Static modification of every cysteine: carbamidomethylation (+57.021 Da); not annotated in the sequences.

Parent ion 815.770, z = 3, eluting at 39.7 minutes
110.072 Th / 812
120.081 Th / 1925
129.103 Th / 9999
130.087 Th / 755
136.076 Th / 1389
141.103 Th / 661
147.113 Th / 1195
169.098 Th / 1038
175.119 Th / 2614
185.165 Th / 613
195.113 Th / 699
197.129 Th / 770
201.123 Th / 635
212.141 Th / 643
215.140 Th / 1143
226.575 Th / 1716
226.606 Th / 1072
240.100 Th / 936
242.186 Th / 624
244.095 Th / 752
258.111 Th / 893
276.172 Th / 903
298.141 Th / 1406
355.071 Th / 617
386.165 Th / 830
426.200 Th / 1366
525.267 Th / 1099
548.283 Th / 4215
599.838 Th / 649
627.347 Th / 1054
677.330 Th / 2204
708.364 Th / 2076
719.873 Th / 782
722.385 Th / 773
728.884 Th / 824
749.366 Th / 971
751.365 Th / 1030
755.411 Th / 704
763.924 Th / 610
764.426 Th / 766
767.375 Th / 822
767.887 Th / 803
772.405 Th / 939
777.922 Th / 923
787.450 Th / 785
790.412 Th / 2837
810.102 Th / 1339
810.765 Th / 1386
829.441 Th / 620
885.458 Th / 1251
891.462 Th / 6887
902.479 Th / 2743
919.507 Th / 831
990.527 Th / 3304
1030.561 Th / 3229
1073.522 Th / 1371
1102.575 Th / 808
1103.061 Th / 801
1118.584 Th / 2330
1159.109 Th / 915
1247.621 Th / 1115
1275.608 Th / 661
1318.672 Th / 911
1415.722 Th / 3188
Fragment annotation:
175.119: y1 +R
548.283: y4 +PFE
677.330: y5 +E
790.412: y6 +L
891.462: y7 +T
990.527: y8 +V
1118.584: y9 +Q
1247.621: y10 +E
1318.672: y11 +A
1415.722: y12 +P
708.364: y12++
772.405: y13++ +K
1159.109: y19++
242.186: b2 +KL
627.347: b5 +QQE
755.411: b6 +Q
902.479: b7 +F
1030.561: b8 +K
599.838: b10++ +PA
777.922: b13++ +EQV
885.458: b7-NH3
719.873: b12-NH3++
810.102: parent-NH3+++
141.103: PA-CO internal
169.098: PA internal
197.129: TL-H2O internal
201.123: VT internal
215.140: TL internal
240.100: QE-H2O internal
258.111: QE internal
276.172: FK internal
298.141: PAE internal
386.165: QQE internal
426.200: PAEQ internal
525.267: PAEQV internal
120.081: imm. F
Interpretation: KLQQEQFKPAEQVTLEPFER
Confidence: 0.99
Molecular formula: C110H173N29O34
Monoisotopic mass: 2444.2700 Da
Bond coverage: 15 of 19
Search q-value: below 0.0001

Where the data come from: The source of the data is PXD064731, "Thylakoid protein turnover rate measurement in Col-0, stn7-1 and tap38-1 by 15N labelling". The origin of the sample is Arabidopsis thaliana. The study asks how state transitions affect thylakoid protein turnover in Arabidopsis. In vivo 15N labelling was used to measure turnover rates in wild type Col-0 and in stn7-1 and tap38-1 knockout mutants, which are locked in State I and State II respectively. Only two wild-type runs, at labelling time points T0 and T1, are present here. Experimental condition: strain: Col-0; genotype: wild type; treatment: 15N metabolic labelling. Proteins were proteolysed with trypsin. Spectra were recorded on Orbitrap Exploris 240 using HCD fragmentation.